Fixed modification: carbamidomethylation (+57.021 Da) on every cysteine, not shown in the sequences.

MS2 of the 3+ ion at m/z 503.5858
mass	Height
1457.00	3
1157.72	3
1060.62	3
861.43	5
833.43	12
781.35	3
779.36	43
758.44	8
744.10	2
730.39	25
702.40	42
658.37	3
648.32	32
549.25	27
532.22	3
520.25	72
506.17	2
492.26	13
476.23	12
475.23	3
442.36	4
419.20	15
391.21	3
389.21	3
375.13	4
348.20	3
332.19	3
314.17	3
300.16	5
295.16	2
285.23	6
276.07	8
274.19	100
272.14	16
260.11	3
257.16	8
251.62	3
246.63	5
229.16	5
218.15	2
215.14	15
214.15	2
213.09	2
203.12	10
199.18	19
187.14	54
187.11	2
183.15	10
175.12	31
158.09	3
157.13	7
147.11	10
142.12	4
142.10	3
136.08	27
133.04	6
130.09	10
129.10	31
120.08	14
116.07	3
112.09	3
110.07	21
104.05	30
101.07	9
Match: RDFTPIMVCDVR, secure, 99%
Mods: only the fixed ones; Elemental formula: C64H105N19O19S2; Monoisotopic mass: 1507.7276 Da; Precursor error: +5.3 ppm; Intensity explained: 62%; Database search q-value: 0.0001; From protein: Proline--tRNA ligase (proS, A0AA87NRP9); Location: 380-391; Order not fixed by the main ion series: R1-D2, P5-I6
Marked peaks: y1 = 175.12; y2 = 274.19; y3 = 389.21; y4 = 549.25; y5 = 648.32; y6 = 779.36; b2 = 272.14; b3 = 419.20; b4 = 520.25; b6 = 730.39; b7 = 861.43; y1-NH3 = 158.09; y2-NH3 = 257.16; y4-NH3 = 532.22; b4-H2O^2+ = 251.62; a3 = 391.21; a4 = 492.26; a6 = 702.40; a7 = 833.43; VC internal = 260.11; CD internal = 276.07; VCD internal = 375.13; MVCD internal = 506.17; imm(M) = 104.05; imm(R-NH3) = 112.09; imm(F) = 120.08; imm(C(cam)) = 133.04

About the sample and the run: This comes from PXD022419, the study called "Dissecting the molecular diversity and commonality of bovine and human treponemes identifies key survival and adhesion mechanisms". Conditions of this sample: organism: Treponema sp. T19; material: cell pellet. Proteins were proteolysed with trypsin. The mass spectrometer was Q Exactive.